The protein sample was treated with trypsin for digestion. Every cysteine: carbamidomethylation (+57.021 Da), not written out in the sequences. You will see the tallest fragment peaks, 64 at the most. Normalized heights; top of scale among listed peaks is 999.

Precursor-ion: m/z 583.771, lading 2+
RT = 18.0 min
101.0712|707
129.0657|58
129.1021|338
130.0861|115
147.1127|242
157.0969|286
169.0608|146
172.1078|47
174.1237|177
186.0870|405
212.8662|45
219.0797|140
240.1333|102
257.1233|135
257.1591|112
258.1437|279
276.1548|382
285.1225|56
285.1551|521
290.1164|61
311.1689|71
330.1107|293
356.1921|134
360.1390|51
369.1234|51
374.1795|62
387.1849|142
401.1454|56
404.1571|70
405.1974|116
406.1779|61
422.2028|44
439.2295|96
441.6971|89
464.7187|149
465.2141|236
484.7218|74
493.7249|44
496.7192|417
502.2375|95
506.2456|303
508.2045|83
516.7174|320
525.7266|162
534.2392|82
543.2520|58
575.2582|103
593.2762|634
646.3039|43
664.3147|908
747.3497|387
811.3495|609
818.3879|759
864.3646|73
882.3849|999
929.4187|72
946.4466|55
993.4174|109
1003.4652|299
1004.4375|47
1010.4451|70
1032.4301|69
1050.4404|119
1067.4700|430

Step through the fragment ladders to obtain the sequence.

For precursor m/z 583.771 and charge 2+: neutral mass 1165.527 Da.

Beginning at water plus a proton (19.018), read the y ions from the C-terminus:
y1 147.1127: +128.0949 = K
y2 276.1548: +129.0421 = E
y3 405.1974: +129.0426 = E
y4 506.2456: +101.0482 = T
y5 593.2762: +87.0306 = S
y6 664.3147: +71.0385 = A
y7 811.3495: +147.0348 = M(+15.99)
y8 882.3849: +71.0354 = A
y9 1010.4451: +128.0602 = Q
y10 1067.4700: +57.0249 = G
Subtracting the last y ion from MH+: 99.06 = V

b ions read from the N-terminal end; the starting point is a proton (1.007):
b? 157.0969: +156.0896 = maybe R, or G + V; order not shown
b? 285.1551: +128.0582 = Q
b? 356.1921: +71.0370 = A

The matching sequence is VGQAM[Oxidation]ASTEEK, which has a calculated mass of 1165.529 Da.

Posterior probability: 0.99
Annotated peaks:
101.0712,immonium Q
129.1021,a2
130.0861,y1-NH3
147.1127,y1
157.0969,b2
186.0870,int GQ
219.0797,int AM[Oxidation]
257.1233,int GQA
257.1591,a3
258.1437,y2-H2O
276.1548,y2
285.1551,b3
290.1164,int AM[Oxidation]A
356.1921,b4
360.1390,int TEE
374.1795,y7-CH4SO 2+
387.1849,y3-H2O
404.1571,int GQAM[Oxidation]
405.1974,y3
406.1779,y7 2+
439.2295,b5-CH4SO
441.6971,y8 2+
496.7192,y9-H2O 2+
502.2375,y10-CH4SO 2+
506.2456,y4
525.7266,y10-NH3 2+
534.2392,y10 2+
575.2582,parent-NH3 2+
593.2762,y5
646.3039,y6-H2O
664.3147,y6
747.3497,y7-CH4SO
811.3495,y7
818.3879,y8-CH4SO
882.3849,y8
946.4466,y9-CH4SO
993.4174,y9-NH3
1003.4652,y10-CH4SO
1010.4451,y9
1050.4404,y10-NH3
1067.4700,y10